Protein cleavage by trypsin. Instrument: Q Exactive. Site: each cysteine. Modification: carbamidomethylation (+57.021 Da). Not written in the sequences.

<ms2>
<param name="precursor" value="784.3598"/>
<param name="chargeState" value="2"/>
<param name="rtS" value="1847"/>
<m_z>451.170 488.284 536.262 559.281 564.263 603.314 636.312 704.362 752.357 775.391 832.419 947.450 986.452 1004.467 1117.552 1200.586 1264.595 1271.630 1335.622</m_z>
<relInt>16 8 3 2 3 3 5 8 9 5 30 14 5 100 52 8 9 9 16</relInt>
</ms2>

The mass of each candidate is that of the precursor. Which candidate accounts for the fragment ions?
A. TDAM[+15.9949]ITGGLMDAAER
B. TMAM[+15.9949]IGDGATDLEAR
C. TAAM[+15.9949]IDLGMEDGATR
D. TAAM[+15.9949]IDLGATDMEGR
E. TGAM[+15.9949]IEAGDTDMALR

The answer is B, TMAM[+15.9949]IGDGATDLEAR.

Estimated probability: 98%
Fragment ions:
451.170 b4
488.284 y4
559.281 y11^2
603.314 y5
704.362 y6
752.357 p-CH4SO^2
775.391 y7
832.419 y8
947.450 y9
986.452 y10-H2O
1004.467 y10
1117.552 y11
1200.586 y12-CH4SO
1264.595 y12
1271.630 y13-CH4SO
1335.622 y13